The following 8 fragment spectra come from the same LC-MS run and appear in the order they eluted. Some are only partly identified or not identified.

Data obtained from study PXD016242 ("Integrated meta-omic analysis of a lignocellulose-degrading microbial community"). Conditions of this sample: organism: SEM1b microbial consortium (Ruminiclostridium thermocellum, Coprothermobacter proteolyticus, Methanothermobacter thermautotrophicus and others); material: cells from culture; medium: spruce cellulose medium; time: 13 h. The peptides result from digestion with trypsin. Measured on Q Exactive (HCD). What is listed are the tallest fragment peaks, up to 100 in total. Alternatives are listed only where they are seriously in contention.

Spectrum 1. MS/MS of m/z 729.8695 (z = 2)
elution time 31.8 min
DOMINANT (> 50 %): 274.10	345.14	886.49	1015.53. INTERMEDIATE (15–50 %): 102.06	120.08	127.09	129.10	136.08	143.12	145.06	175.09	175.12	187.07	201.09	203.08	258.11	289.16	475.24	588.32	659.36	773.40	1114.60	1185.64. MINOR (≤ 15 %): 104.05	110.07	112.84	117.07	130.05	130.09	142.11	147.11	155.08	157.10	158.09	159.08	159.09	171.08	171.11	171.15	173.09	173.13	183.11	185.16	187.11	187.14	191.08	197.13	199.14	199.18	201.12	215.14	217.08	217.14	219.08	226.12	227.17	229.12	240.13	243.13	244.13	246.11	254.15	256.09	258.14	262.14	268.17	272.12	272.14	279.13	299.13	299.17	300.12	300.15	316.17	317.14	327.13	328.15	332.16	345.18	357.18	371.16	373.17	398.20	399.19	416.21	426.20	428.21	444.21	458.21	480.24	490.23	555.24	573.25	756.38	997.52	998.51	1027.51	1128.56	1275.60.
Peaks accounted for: 175.12 [y1], 289.16 [y2], 475.24 [y3], 588.32 [y4], 659.36 [y5], 773.40 [y6], 886.49 [y7], 1015.53 [y8], 1114.60 [y9], 1185.64 [y10], 145.06 [b2], 274.10 [b3], 345.14 [b4], 444.21 [b5], 573.25 [b6], 158.09 [y1-17], 272.14 [y2-17], 458.21 [y3-17], 756.38 [y6-17], 997.52 [y8-18], 998.51 [y8-17], 256.09 [b3-18], 327.13 [b4-18], 426.20 [b5-18], 555.24 [b6-18], 117.07 [a2], 246.11 [a3], 317.14 [a4], 416.21 [a5], 143.12 [int AV-28], 159.08 [int GE-28], 171.11 [int AV], 173.09 [int EA-28], 187.07 [int GE], 201.09 [int EA], 201.12 [int VE-28], 215.14 [int EL-28], 229.12 [int VE], 243.13 [int EL], 258.11 [int GEA], 299.17 [int LNA], 300.15 [int EAV], 357.18 [int ELN], 428.21 [int ELNA], 102.06 [imm. E], 159.09 [imm. W]
ID: SGEAVELNALWNR, 99%
Modified residues: none; Molecular formula: C63H99N19O21; Precursor error: -1.3 ppm
Probably co-isolated: M[Oxidation]ALTAAEYLAFDK, 2+, precursor 730.36. Ions: 147.11 [y1], 219.08 [b2], 262.14 [y2], 332.16 [b3], 480.24 [y4], 1027.51 [y9], 1128.56 [y10]

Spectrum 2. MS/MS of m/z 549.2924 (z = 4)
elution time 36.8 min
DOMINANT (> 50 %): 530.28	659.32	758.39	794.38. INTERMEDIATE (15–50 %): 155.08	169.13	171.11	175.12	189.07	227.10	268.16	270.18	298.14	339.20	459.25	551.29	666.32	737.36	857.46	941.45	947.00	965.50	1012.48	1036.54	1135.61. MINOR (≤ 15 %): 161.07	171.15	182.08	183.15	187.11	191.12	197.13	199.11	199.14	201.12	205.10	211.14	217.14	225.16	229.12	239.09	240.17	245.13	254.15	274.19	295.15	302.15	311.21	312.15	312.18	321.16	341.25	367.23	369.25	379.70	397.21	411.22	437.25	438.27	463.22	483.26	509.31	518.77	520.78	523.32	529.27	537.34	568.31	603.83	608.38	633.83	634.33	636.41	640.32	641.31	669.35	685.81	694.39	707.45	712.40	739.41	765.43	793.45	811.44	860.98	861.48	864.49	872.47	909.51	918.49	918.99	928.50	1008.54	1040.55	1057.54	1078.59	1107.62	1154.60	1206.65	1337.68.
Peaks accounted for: 175.12 [y1], 312.18 [y2], 459.25 [y3], 530.28 [y4], 659.32 [y5], 758.39 [y6], 379.70 [y6^2], 857.46 [y7], 928.50 [y8], 1057.54 [y9], 529.27 [y9^2], 1154.60 [y10], 811.44 [y14^2], 860.98 [y15^2], 918.49 [y16^2], 947.00 [y17^2], 189.07 [b2], 302.15 [b3], 1040.55 [b10], 520.78 [b10^2], 633.83 [b12^2], 1337.68 [b13], 669.35 [b13^2], 295.15 [y2-17], 641.31 [y5-18], 321.16 [y5-18^2], 161.07 [a2], 270.18 [int AVV], 298.14 [int PEA], 397.21 [int PEAV], 411.22 [int LPEA], 634.33 [b12^2+i], 861.48 [y15^2+i], 918.99 [y16^2+i]
ID: MGIGDVTRPLPEAVVEAFHR, 99%
Modified residues: none; Molecular formula: C97H156N28O28S; Precursor error: +1.8 ppm

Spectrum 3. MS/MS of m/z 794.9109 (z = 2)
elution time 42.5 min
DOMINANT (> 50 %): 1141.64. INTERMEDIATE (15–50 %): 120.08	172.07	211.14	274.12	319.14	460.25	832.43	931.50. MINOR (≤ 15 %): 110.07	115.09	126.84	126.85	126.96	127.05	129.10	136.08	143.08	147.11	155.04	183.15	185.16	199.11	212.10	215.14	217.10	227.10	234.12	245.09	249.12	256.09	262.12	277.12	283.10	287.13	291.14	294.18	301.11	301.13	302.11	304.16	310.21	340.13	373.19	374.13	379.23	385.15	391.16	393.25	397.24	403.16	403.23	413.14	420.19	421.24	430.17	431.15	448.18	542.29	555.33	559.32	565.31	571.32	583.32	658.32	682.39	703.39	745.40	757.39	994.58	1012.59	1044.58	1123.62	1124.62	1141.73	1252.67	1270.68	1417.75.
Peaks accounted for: 304.16 [y2], 403.23 [y3], 460.25 [y4], 559.32 [y5], 745.40 [y6], 832.43 [y7], 931.50 [y8], 1044.58 [y9], 1141.64 [y10], 571.32 [y10^2], 1270.68 [y11], 1417.75 [y12], 172.07 [b2], 319.14 [b3], 448.18 [b4], 658.32 [b6], 757.39 [b7], 287.13 [y2-17], 542.29 [y5-17], 1123.62 [y10-18], 1124.62 [y10-17], 1252.67 [y11-18], 155.04 [b2-17], 301.13 [b3-18], 302.11 [b3-17], 430.17 [b4-18], 431.15 [b4-17], 291.14 [a3], 420.19 [a4], 183.15 [int PL-28], 199.11 [int EP-28], 211.14 [int PL], 227.10 [int EP], 234.12 [int NF-28], 249.12 [int FE-28], 262.12 [int NF], 274.12 [int SW], 277.12 [int FE], 310.21 [int PLV], 373.19 [int VSW], 391.16 [int NFE], 397.24 [int PLVS], 583.32 [int PLVSW], 682.39 [int PLVSWV], 120.08 [imm. F]
ID: GNFEPLVSWVGVRE, 99%
Modified residues: none; Molecular formula: C73H109N19O21; Precursor error: +1.7 ppm

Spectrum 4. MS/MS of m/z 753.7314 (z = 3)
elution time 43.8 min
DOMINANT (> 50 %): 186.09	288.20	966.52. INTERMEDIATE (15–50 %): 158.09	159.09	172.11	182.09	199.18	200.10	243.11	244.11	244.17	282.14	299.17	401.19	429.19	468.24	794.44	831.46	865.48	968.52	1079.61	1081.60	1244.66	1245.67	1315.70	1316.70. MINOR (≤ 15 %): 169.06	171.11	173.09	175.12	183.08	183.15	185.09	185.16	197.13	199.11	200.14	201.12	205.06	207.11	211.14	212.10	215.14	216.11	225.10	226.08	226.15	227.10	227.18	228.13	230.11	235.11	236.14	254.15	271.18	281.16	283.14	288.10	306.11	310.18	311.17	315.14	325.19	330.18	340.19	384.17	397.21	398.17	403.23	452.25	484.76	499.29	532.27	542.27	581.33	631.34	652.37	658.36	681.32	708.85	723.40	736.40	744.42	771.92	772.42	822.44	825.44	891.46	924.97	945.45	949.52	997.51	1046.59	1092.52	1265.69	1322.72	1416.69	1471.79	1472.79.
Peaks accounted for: 175.12 [y1], 288.20 [y2], 403.23 [y3], 532.27 [y4], 631.34 [y5], 744.42 [y6], 831.46 [y7], 968.52 [y8], 484.76 [y8^2], 1081.60 [y9], 1244.66 [y10], 1315.70 [y11], 658.36 [y11^2], 1471.79 [y13], 736.40 [y13^2], 771.92 [y14^2], 822.44 [y15^2], 200.10 [b2], 299.17 [b3], 158.09 [y1-17], 182.09 [b2-18], 183.08 [b2-17], 281.16 [b3-18], 282.14 [b3-17], 452.25 [b5-17], 997.51 [b11-18], 172.11 [a2], 271.18 [a3], 212.10 [int TAG-18], 228.13 [int AGV], 230.11 [int TAG], 288.10 [int GM[Oxidation]T-18], 306.11 [int GM[Oxidation]T], 772.42 [y14^2+i], 1245.67 [y10+i], 1316.70 [y11+i], 1472.79 [y13+i]
ID: QAVLGM[Oxidation]TAGVAYIHSLVEDLR, 99%
Modified residues: oxidation on M6; Molecular formula: C99H163N27O31S; Precursor error: -0.2 ppm
Probably co-isolated: NAGWLTAAAALASYK, 2+, precursor 754.40. Ions: 186.09 [b2], 243.11 [b3], 310.18 [y2], 397.21 [y3], 429.19 [b4], 468.24 [y4], 542.27 [b5], 581.33 [y5], 652.37 [y6], 723.40 [y7], 794.44 [y8], 865.48 [y9], 966.52 [y10], 1079.61 [y11], 1265.69 [y12]

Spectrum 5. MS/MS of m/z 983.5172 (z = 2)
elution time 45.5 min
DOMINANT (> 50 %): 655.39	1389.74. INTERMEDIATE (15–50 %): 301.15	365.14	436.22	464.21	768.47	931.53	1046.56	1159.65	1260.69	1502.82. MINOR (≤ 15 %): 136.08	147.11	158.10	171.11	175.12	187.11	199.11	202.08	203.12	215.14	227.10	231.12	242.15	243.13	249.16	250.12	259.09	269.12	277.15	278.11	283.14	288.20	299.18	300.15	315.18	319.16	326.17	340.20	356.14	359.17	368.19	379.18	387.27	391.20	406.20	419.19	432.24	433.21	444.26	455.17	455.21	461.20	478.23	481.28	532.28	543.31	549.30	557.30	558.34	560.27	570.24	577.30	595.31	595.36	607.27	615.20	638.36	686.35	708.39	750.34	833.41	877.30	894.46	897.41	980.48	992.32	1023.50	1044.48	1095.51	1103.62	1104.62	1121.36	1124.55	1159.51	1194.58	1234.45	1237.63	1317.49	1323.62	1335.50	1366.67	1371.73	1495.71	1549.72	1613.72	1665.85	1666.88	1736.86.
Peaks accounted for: 175.12 [y1], 288.20 [y2], 387.27 [y3], 558.34 [y5], 655.39 [y6], 768.47 [y7], 931.53 [y8], 1046.56 [y9], 1159.65 [y10], 1260.69 [y11], 1389.74 [y12], 1502.82 [y13], 187.11 [b2], 301.15 [b3], 464.21 [b4], 577.30 [b5], 638.36 [y6-17], 1371.73 [y12-18], 283.14 [b3-18], 560.27 [b5-17], 436.22 [a4], 549.30 [a5], 202.08 [int SN], 215.14 [int TL], 243.13 [int IE], 249.16 [int YI-28], 250.12 [int NY-28], 269.12 [int PGN], 277.15 [int YI], 278.11 [int NY], 365.14 [int SNY], 368.19 [int PGNV], 391.20 [int NYI], 406.20 [int YIE], 478.23 [int SNYI], 481.28 [int PGNVL], 136.08 [imm. Y]
ID: VSNYIETLDYIPGNVLR, 99%
Modified residues: none; Molecular formula: C89H140N22O28; Precursor error: -0.5 ppm
Probably co-isolated: MVAGLEEITEGELYIGDK, 2+, precursor 983.98. Ions: 147.11 [y1], 231.12 [b2], 319.16 [y3], 359.17 [b4], 432.24 [y4], 595.31 [y5], 708.39 [y6], 894.46 [y8], 1023.50 [y9], 1124.55 [y10], 1237.63 [y11], 1366.67 [y12], 1495.71 [y13], 1736.86 [y16]

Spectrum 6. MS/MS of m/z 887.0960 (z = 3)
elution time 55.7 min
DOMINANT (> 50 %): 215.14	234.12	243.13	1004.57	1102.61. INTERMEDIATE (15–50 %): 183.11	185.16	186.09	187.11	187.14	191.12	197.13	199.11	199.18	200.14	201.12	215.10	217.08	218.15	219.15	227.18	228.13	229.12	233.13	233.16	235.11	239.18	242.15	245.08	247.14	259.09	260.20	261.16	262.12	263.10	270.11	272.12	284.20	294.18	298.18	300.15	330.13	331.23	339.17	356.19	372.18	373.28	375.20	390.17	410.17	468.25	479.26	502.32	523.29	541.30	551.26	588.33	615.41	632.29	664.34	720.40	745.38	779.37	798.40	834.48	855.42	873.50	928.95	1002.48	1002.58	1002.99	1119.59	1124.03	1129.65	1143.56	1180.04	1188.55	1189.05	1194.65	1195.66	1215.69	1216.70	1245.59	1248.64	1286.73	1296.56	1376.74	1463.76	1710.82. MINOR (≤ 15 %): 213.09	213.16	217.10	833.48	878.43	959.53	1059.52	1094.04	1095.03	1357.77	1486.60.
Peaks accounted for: 260.20 [y2], 373.28 [y3], 187.14 [y3^2], 502.32 [y4], 615.41 [y5], 1004.57 [y8], 1119.59 [y9], 1248.64 [y10], 1376.74 [y11], 1463.76 [y12], 855.42 [y14^2], 928.95 [y15^2], 1002.48 [y16^2], 1124.03 [y18^2], 1188.55 [y19^2], 284.20 [b3], 1180.04 [y19-17^2], 372.18 [int LEE], 390.17 [int PYE], 410.17 [int FFD], 632.29 [int PYELE], 745.38 [int PYELEL], 1002.99 [y16^2+i], 1189.05 [y19^2+i]
ID: GILEENFFDMSKEDPYELELLK, 99%
Modified residues: none; Molecular formula: C121H183N25O40S; Precursor error: -4.3 ppm

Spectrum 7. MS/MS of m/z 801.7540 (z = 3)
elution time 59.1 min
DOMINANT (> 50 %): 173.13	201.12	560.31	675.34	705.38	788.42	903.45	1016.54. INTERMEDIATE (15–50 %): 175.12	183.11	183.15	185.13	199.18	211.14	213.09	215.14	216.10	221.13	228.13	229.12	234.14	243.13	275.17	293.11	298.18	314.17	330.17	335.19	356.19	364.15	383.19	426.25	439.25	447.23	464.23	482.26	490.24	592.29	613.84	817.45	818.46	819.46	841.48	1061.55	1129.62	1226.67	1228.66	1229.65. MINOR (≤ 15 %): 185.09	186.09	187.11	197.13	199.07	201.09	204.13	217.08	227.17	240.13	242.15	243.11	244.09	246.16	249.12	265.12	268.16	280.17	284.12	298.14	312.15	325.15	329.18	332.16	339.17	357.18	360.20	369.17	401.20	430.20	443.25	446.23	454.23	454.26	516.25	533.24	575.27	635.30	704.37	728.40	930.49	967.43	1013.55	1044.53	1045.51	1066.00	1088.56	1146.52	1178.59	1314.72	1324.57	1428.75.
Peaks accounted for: 175.12 [y1], 246.16 [y2], 360.20 [y3], 447.23 [y4], 560.31 [y5], 675.34 [y6], 788.42 [y7], 903.45 [y8], 1016.54 [y9], 1129.62 [y10], 1226.67 [y11], 613.84 [y11^2], 185.13 [b2], 314.17 [b3], 401.20 [b4], 430.20 [y4-17], 705.38 [y13-18^2], 383.19 [b4-18], 482.26 [b5-18], 280.17 [int SPL-18], 298.18 [int SPL], 312.15 [int LES-18], 330.17 [int LES], 364.15 [int YEA], 439.25 [int PLLD]
ID: ALESVYEALNSPLLDLDISNAR, 99%
Modified residues: none; Molecular formula: C105H171N27O37; Precursor error: +3.0 ppm

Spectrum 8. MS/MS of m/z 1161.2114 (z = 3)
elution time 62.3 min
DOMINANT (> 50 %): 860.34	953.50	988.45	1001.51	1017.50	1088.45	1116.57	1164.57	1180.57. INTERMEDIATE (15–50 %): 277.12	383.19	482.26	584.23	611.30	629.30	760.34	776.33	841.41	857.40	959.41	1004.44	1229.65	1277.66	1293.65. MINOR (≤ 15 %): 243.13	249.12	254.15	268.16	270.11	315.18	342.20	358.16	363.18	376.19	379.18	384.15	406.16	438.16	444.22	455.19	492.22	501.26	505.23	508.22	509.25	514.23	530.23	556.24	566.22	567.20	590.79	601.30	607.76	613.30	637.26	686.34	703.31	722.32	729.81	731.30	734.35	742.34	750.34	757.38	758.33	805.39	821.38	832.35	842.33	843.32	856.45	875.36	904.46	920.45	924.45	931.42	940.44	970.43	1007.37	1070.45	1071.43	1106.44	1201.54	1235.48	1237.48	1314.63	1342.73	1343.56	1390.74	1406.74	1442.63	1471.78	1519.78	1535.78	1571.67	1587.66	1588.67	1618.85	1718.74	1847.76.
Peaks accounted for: 379.18 [y3], 508.22 [y4], 637.26 [y5], 750.34 [y6], 821.38 [y7], 920.45 [y8], 1017.50 [y9], 509.25 [y9^2], 1180.57 [y10], 590.79 [y10^2], 1293.65 [y11], 1406.74 [y12], 1535.78 [y13], 383.19 [b4], 482.26 [b5], 611.30 [b6], 742.34 [b7], 841.41 [b8], 988.45 [b9], 1442.63 [b14], 1571.67 [b15], 1718.74 [b16], 315.18 [y3-64], 444.22 [y4-64], 686.34 [y6-64], 757.38 [y7-64], 856.45 [y8-64], 953.50 [y9-64], 1116.57 [y10-64], 1229.65 [y11-64], 1342.73 [y12-64], 1471.78 [y13-64], 924.45 [b9-64], 970.43 [b9-18], 254.15 [int PGV], 268.16 [int PVA], 270.11 [int DPG], 342.20 [int VEL], 358.16 [int EVE], 376.19 [int FEV], 384.15 [int PGDN], 406.16 [int EFE], 455.19 [int PGDNA], 505.23 [int EFEV], 514.23 [int PGVEM], 584.23 [int PGDNAE], 613.30 [int PGVEMV]
ID: LDPGVEMVM[Oxidation]PGDNAEFEVELIYPVALEEGM[Oxidation]R, 60%; LDPGVEM[Oxidation]VMPGDNAEFEVELIYPVALEEGM[Oxidation]R, 35%
These differ only in where the modification sits.